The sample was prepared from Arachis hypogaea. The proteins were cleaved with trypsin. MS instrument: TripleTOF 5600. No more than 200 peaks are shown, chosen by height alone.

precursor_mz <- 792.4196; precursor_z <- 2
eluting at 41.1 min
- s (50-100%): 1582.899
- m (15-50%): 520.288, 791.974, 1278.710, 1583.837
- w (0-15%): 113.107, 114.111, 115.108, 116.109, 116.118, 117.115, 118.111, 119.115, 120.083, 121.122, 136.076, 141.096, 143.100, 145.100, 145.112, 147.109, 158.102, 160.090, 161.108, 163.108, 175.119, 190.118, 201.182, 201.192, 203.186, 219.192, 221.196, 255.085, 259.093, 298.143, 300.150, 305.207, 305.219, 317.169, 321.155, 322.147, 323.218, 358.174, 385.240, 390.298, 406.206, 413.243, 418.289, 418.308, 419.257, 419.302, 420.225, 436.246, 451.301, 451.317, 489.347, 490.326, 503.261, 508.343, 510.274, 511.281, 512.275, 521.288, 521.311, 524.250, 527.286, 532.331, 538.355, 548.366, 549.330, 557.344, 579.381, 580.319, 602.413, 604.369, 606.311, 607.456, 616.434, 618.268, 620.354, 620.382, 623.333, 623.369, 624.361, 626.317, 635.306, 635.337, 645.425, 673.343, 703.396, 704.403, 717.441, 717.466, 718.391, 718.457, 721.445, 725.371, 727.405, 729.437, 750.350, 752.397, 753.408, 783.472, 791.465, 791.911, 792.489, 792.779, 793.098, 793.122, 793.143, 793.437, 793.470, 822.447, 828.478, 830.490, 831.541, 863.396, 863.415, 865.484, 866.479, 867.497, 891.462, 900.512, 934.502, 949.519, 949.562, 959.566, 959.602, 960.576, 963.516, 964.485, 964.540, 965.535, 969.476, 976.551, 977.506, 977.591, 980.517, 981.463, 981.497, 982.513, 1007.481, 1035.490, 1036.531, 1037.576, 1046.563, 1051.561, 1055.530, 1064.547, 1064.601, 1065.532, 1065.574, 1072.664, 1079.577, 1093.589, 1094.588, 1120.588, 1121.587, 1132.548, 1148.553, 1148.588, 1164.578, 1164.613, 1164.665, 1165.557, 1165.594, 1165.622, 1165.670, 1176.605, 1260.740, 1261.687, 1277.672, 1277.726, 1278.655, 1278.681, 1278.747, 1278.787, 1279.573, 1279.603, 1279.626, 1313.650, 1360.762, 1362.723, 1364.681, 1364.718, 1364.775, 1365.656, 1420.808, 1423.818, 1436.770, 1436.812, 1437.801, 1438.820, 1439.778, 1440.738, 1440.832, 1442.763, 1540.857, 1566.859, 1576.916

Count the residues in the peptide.
Residue count: 11.

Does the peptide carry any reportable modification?
Yes, this peptide carries an iTRAQ 8-plex tag on the N-terminus.

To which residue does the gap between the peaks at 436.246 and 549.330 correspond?
Between the peaks lies a gap of 113.084, matching leucine or isoleucine (L/I), for which the residue mass is 113.084.

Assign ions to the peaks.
[(113.107, "reporter"), (114.111, "reporter"), (115.108, "reporter"), (116.109, "reporter"), (116.118, "reporter"), (117.115, "reporter"), (118.111, "reporter"), (119.115, "reporter"), (121.122, "reporter"), (175.119, "y1"), (305.207, "intact tag"), (406.206, "y3-NH3"), (436.246, "b1"), (503.261, "y4-NH3"), (520.288, "y4"), (521.288, "y4 M+1"), (549.330, "b2"), (635.306, "y5"), (703.396, "b4-H2O"), (863.415, "y7"), (949.519, "b6"), (964.485, "y8"), (1035.490, "y9"), (1064.547, "b7"), (1148.588, "y10")]

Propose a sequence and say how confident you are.
[iTRAQ8plex]-MLATLDDPFTR
Assignment confidence: firm, 99%
Likely interfering peptide: [iTRAQ8plex]-LALDLEIATYR, 2+, precursor 791.46. Ions: b3 602.413, b4 717.441, b6 959.566, y10 1164.613